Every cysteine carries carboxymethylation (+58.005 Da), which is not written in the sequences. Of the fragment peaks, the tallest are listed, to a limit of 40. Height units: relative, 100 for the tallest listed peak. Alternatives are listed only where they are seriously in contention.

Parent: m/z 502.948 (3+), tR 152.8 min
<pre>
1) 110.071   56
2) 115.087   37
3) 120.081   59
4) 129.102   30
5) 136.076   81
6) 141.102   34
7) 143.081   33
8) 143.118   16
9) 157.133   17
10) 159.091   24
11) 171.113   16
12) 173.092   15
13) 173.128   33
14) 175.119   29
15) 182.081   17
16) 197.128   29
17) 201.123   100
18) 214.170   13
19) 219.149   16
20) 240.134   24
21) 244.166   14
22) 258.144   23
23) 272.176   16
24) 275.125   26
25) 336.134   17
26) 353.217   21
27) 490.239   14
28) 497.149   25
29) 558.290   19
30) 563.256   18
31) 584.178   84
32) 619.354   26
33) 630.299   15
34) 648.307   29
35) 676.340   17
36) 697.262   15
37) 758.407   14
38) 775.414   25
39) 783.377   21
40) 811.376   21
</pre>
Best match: AAATASTSVKPIFSR (toss-up)
What each peak is: a2 115.09, imm(F) 120.08, b2 143.08, y1 175.12, y5 619.35

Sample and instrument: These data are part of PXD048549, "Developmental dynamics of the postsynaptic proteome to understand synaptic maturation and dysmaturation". Species listed for the study: Callithrix jacchus and Mus musculus. Sample details: health: normal; time: adult; extract: postsynaptic density fraction. Cleaved with trypsin. Run on Q Exactive HF-X, fragmented with HCD.